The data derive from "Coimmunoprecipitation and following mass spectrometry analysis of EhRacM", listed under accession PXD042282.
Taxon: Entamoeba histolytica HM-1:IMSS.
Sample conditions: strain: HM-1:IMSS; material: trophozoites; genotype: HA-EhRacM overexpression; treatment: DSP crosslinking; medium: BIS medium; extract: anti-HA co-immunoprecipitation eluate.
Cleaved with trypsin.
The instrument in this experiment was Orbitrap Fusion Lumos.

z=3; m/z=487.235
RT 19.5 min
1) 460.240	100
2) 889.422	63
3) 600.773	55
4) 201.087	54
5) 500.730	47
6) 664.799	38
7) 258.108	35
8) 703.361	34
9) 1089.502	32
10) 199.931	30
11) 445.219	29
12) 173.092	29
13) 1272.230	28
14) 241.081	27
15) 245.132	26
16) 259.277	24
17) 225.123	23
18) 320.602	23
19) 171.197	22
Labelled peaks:
y4 460.240
y6 703.361
y8 889.422
y8 2+ 445.219
y10 1089.502
b9 2+ 500.730
y3-H2O 2+ 173.092
y11-H2O 2+ 600.773
y12-H2O 2+ 664.799
b2-NH3 225.123
internal EA 201.087
internal QE 258.108
Interpretation: IQEAEGEDKPSEK [probable]
Mods: none; Chemical formula: C60H98N16O26; Explained intensity: 75%; Bonds covered: 4 of 12; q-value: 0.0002; From protein: Uncharacterized protein (EHI_020080, C4MAN1); Position in protein: 174-186; Neutral mass: 1458.683 Da; Stretches of unproven order: I1-E3, A4-E5, G6-E7, D8-K9, P10-K13